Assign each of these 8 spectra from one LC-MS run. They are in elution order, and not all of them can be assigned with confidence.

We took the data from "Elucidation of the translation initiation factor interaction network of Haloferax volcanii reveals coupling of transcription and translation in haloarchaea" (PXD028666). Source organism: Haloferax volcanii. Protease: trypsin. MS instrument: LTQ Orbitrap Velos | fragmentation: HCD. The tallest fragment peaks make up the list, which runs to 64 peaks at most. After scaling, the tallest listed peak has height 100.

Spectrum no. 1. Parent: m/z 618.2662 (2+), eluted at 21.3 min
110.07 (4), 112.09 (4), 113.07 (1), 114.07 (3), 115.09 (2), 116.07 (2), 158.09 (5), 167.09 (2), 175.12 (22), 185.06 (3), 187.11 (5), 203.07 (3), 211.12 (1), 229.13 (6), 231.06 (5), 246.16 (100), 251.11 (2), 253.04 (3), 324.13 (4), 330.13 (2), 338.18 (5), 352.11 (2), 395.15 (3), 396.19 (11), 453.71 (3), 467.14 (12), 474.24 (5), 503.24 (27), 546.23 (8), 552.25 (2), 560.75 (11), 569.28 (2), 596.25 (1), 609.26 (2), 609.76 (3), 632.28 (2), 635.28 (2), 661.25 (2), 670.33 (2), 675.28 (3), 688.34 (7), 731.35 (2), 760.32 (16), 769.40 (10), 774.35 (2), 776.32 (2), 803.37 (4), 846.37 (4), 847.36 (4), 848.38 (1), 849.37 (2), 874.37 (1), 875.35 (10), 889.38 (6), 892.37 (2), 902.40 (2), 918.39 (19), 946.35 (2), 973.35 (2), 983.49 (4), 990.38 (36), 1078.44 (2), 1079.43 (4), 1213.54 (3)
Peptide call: not identified

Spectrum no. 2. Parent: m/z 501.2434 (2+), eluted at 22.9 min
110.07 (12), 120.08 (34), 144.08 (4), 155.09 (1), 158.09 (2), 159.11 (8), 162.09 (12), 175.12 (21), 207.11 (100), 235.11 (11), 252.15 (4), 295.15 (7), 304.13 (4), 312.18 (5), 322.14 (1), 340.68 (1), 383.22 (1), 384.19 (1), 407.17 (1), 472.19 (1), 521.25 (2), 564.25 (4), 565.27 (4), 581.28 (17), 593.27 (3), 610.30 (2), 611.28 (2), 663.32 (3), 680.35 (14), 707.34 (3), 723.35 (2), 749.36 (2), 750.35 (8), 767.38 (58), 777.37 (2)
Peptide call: SFSVD(-h2o)TAHR
Assignment confidence: 65%
Other possibilities: SFSVDT(-h2o)AHR (confidence 25%)
The site of the modification is ambiguous.
Peak annotations (best match): Imm-H (110.07) | Imm-F (120.08) | y1-NH3 (158.09) | y1 (175.12) | a2 (207.11) | b2 (235.11) | y2-NH3 (295.15) | b3-H2O (304.13) | y2 (312.18) | b3 (322.14) | y6++ (340.68) | y3 (383.22) | y7++ (384.19) | int(D(-h2o)TAH) (407.17) | y5-NH3 (564.25) | y5 (581.28) | y6-NH3 (663.32) | y6 (680.35) | y7-H2O (749.36) | y7-NH3 (750.35) | y7 (767.38)

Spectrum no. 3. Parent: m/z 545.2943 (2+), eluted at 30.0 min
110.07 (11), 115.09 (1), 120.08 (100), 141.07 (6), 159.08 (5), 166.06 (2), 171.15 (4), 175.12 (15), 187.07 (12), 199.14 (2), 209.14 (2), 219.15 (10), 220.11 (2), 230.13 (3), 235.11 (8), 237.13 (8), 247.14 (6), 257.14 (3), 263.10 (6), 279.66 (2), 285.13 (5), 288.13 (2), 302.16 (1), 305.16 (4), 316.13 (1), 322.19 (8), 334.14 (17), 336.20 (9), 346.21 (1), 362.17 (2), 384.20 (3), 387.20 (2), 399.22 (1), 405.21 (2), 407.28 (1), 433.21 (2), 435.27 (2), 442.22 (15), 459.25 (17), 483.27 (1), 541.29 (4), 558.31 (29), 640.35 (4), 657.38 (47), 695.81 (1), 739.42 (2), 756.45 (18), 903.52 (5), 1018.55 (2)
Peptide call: ADFVVVHFR
Assignment confidence: 99%
Other possibilities: none found
Peak annotations: Imm-H (110.07) | Imm-F (120.08) | a2 (159.08) | int(VV-CO) (171.15) | y1 (175.12) | b2 (187.07) | int(VV) (199.14) | int(VH-CO) (209.14) | int(FV-CO) (219.15) | int(DF-CO) (235.11) | int(VH) (237.13) | int(FV) (247.14) | int(HF-CO) (257.14) | int(DF) (263.10) | y4++ (279.66) | int(HF) (285.13) | y2-NH3 (305.16) | b3-H2O (316.13) | y2 (322.19) | b3 (334.14) | int(VVH) (336.20) | int(FVV) (346.21) | int(DFV) (362.17) | int(VHF) (384.20) | a4 (405.21) | b4 (433.21) | int(VVVH) (435.27) | y3-NH3 (442.22) | y3 (459.25) | int(VVHF) (483.27) | y4-NH3 (541.29) | y4 (558.31) | y5-NH3 (640.35) | y5 (657.38) | y6-NH3 (739.42) | y6 (756.45) | y7 (903.52) | y8 (1018.55)

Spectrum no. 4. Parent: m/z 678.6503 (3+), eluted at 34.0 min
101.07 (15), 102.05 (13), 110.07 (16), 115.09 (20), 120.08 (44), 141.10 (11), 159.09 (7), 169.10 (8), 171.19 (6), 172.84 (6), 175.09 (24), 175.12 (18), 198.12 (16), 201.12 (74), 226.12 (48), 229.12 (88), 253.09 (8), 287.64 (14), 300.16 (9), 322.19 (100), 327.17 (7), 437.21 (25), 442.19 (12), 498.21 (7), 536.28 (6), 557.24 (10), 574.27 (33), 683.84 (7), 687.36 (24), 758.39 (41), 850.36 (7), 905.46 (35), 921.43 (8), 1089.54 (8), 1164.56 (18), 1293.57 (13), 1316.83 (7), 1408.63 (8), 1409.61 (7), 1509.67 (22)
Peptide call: VEAPQTDEGW(ox)FALHDFR
Assignment confidence: 75%
Other possibilities: something else (confidence 25%)
Peak annotations: Imm-Q (101.07) | Imm-E (102.05) | Imm-H (110.07) | Imm-F (120.08) | int(AP-CO) (141.10) | Imm-W (159.09) | int(AP) (169.10) | y1 (175.12) | int(PQ-CO) (198.12) | a2 (201.12) | int(PQ) (226.12) | b2 (229.12) | int(HD) (253.09) | y4++ (287.64) | b3 (300.16) | y2 (322.19) | int(PQT) (327.17) | y3 (437.21) | y4-NH3 (557.24) | y4 (574.27) | y5 (687.36) | y6 (758.39) | y7 (905.46) | y9 (1164.56) | y11 (1408.63) | y12 (1509.67)

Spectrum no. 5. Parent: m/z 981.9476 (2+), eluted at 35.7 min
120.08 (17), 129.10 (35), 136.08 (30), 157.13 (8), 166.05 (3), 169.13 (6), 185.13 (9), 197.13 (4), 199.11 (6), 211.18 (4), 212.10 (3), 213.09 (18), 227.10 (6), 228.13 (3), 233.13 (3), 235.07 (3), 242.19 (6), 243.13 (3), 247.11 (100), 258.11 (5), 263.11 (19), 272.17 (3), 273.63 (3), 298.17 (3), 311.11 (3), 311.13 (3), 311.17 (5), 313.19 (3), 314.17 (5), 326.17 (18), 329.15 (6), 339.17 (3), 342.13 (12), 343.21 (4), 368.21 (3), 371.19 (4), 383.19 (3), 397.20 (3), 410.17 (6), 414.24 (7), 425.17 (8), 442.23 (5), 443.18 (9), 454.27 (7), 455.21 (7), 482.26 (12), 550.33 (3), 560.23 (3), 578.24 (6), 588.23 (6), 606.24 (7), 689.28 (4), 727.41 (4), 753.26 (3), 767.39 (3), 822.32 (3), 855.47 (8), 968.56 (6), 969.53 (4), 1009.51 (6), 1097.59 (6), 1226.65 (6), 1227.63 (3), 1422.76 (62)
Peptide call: LKPDIPEDTYM(ox)SFYPM
Assignment confidence: 55%
Other possibilities: something else (confidence 45%)
Peak annotations: Imm-F (120.08) | Imm-Y (136.08) | b2 (242.19) | y2 (247.11) | int(PDI) (326.17) | int(PED) (342.13) | y3 (410.17) | int(PEDT) (443.18) | b4 (454.27) | int(DIPE) (455.21) | b5-NH3 (550.33) | int(PEDTY) (606.24) | b9 (1009.51)

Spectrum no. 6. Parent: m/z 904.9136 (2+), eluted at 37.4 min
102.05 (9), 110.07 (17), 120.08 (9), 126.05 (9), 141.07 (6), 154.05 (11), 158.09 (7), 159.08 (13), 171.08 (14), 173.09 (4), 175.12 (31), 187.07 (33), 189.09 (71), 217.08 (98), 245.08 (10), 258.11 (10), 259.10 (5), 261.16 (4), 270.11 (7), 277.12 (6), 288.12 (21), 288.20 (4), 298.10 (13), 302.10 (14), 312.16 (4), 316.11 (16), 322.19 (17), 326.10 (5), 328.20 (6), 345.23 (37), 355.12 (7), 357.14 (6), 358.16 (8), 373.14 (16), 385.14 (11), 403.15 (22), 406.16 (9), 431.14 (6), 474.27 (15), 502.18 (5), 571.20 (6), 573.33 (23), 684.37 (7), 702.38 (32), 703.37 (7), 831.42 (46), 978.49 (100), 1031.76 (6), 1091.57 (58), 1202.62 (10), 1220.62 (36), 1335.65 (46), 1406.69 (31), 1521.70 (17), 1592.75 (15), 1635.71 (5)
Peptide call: SEADADELFEEVEGLR
Assignment confidence: 99%
Other possibilities: none found
Peak annotations: Imm-E (102.05) | Imm-F (120.08) | y1-NH3 (158.09) | int(AD-CO) (159.08) | y1 (175.12) | int(AD) (187.07) | a2 (189.09) | b2 (217.08) | int(DE) (245.08) | int(ADA) (258.11) | int(LF) (261.16) | b3-H2O (270.11) | int(FE) (277.12) | b3 (288.12) | y2 (288.20) | int(EAD-H2O) (298.10) | int(DAD) (302.10) | int(EAD) (316.11) | y3-NH3 (328.20) | y3 (345.23) | int(DEL) (358.16) | int(ADAD) (373.14) | b4-H2O (385.14) | b4 (403.15) | int(FEE) (406.16) | int(DADE) (431.14) | y4 (474.27) | b6-H2O (571.20) | y5 (573.33) | y6-H2O (684.37) | y6 (702.38) | y7 (831.42) | y8 (978.49) | y9 (1091.57) | y10-H2O (1202.62) | y10 (1220.62) | y11 (1335.65) | y12 (1406.69) | y13 (1521.70) | y14 (1592.75)

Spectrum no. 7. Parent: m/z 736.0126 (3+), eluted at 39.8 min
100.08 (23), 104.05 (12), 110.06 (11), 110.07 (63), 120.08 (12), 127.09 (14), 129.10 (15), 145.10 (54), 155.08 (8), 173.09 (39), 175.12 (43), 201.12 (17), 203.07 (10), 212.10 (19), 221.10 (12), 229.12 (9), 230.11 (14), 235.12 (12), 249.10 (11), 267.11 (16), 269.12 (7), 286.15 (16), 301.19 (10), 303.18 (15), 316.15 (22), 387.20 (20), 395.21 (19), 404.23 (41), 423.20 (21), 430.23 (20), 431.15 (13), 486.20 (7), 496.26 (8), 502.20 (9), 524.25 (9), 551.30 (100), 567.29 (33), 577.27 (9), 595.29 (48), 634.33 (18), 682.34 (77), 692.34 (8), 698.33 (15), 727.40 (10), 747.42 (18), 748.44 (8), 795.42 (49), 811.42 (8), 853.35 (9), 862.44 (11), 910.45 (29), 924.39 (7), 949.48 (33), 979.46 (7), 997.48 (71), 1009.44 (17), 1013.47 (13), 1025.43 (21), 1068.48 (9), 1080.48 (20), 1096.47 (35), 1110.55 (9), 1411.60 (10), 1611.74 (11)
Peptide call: ATGVEHPW(diox)DAISDLMFTQR
Assignment confidence: 85%
Other possibilities: something else (confidence 15%)
Peak annotations: Imm-M (104.05) | Imm-H (110.07) | Imm-F (120.08) | a2 (145.10) | b2-H2O (155.08) | b2 (173.09) | y1 (175.12) | int(IS) (201.12) | int(SD) (203.07) | b3-H2O (212.10) | int(VE) (229.12) | b3 (230.11) | int(HP) (235.12) | int(EH-H2O) (249.10) | int(EH) (267.11) | y2-NH3 (286.15) | y2 (303.18) | int(ISD) (316.15) | y3-NH3 (387.20) | y3 (404.23) | int(GVEH) (423.20) | int(PW(diox)D) (431.15) | int(PW(diox)DA) (502.20) | y4 (551.30) | a6 (567.29) | b6-H2O (577.27) | b6 (595.29) | y5 (682.34) | b7 (692.34) | y6 (795.42) | y7 (910.45) | y8-H2O (979.46) | y8 (997.48) | b9 (1025.43) | a10 (1068.48) | b10 (1096.47) | y9 (1110.55) | b13 (1411.60) | y13 (1611.74)

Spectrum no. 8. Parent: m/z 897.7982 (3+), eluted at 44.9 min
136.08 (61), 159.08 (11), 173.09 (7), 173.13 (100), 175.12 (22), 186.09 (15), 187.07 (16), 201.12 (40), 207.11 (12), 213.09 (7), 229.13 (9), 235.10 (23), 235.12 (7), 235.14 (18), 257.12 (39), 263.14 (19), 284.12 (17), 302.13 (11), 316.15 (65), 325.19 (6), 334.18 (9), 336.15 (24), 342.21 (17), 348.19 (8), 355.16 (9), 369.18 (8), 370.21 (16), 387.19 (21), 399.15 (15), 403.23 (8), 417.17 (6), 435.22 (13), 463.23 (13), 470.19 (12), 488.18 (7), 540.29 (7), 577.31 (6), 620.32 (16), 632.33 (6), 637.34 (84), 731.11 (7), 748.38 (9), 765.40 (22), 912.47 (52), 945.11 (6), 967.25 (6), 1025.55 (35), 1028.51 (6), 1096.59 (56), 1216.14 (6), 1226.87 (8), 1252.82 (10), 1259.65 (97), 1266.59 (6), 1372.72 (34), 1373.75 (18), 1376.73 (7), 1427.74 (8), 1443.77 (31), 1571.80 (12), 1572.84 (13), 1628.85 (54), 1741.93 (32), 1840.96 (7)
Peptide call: SLDAETAYVIGGAAIYALFQPHLDR
Assignment confidence: 99%
Other possibilities: none found
Peak annotations: Imm-Y (136.08) | int(DA-CO) (159.08) | int(TA) (173.09) | a2 (173.13) | y1 (175.12) | int(GGA) (186.09) | int(DA) (187.07) | b2 (201.12) | int(AY-CO) (207.11) | int(AY) (235.10) | int(PH) (235.12) | int(YV-CO) (235.14) | int(GGAA) (257.12) | int(YV) (263.14) | int(AET-H2O) (284.12) | int(AET) (302.13) | b3 (316.15) | int(AYV) (334.18) | int(TAY) (336.15) | int(AIY) (348.19) | b4 (387.19) | y3 (403.23) | int(TAYV) (435.22) | int(PHLD) (463.23) | y4 (540.29) | y5-NH3 (620.32) | y5 (637.34) | y6-NH3 (748.38) | y6 (765.40) | y7 (912.47) | y8 (1025.55) | y9 (1096.59) | y10 (1259.65) | y11 (1372.72) | y12 (1443.77) | y15 (1628.85) | y16 (1741.93)